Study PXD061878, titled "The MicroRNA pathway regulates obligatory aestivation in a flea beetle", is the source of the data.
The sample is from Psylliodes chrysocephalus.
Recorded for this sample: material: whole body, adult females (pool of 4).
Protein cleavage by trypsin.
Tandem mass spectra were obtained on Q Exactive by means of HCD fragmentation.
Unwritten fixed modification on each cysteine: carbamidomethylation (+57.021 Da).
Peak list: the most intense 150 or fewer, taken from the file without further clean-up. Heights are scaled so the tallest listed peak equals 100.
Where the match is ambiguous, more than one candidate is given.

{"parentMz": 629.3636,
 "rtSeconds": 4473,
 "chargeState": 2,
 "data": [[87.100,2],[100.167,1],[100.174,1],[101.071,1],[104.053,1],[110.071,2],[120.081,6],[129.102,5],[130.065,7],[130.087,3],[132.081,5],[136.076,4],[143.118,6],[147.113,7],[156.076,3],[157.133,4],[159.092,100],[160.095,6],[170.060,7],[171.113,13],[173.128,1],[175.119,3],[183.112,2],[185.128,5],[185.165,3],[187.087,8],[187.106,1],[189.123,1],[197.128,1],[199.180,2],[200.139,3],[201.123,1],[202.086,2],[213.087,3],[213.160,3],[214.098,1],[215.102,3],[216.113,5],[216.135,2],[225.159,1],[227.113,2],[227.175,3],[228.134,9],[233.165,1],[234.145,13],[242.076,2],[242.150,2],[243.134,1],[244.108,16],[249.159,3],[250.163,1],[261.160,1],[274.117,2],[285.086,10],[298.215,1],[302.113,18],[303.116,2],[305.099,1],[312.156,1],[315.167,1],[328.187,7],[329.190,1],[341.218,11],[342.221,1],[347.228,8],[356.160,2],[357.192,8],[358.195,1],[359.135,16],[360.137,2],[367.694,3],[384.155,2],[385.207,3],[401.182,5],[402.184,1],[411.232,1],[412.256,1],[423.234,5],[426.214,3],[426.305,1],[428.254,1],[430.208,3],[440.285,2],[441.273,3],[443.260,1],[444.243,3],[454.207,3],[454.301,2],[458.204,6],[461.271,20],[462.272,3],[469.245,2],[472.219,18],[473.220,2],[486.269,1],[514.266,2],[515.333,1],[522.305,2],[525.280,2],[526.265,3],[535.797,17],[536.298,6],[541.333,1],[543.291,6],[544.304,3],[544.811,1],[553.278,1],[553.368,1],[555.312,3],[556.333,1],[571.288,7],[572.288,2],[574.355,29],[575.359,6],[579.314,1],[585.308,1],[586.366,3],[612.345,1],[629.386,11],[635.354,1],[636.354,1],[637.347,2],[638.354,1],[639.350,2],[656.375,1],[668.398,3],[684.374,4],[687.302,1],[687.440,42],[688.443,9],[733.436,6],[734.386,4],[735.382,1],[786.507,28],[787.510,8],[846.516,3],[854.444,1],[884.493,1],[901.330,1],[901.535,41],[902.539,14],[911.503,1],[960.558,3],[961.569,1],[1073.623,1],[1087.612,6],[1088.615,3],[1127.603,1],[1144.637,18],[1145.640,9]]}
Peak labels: y1 +K 147.11, y2 +S 234.15, y3 +L 347.23, y4 +N 461.27, y5 +I 574.36, y6 +I 687.44, y7 +V 786.51, y8 +D 901.54, y9 +W 1087.61, y10 +G 1144.64, b2 +LG 171.11, b3 +W 357.19, b4 +D 472.22, b5 +V 571.29, b6 +I 684.37, b8 +IN 911.50, y1-H2O 129.10, y1-NH3 130.09, y2-H2O 216.14, y4-H2O 443.26, y4-NH3 444.24, y9-NH3(2+) 535.80, y10-NH3 1127.60, b4-H2O 454.21, b5-H2O 553.28, a2 143.12, a5 543.29, a6 656.38, int LS-CO 173.13, int LS-H2O 183.11, int VI-CO 185.17, int DV-CO 187.11, int II-CO 199.18, int IN-CO 200.14, int LS 201.12, int VI 213.16, int DV 215.10, int GW-CO 216.11, int II 227.18, int IN 228.13, int GW 244.11, int WD-CO 274.12, int WD 302.11, int NLS 315.17, int DVI 328.19, int IIN 341.22, int GWD 359.14, int WDV 401.18, int VIIN 440.29, int DVII 441.27, int IINL 454.30, int GWDV 458.20, int WDVI 514.27, immonium W 159.09, immonium W+i 160.10, int WD+i 303.12, int DVI+i 329.19, int IIN+i 342.22, b3+i 358.20, int GWD+i 360.14, int WDV+i 402.18, y4+i 462.27, b4+i 473.22, y9-NH3(2+)+i 536.30, b5+i 572.29, y5+i 575.36, y6+i 688.44, y7+i 787.51, y8+i 902.54, y9+i 1088.62, y10+i 1145.64
Top candidate: LGWDVIINLSK
Reliability: confident, 99%
Mods: none; Calculated monoisotopic mass: 1256.7129 Da; Error: -0.2 ppm; Share of listed intensity explained: 77%; Cleavages seen: 10 of 10; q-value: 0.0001; Residues the ladder does not order: none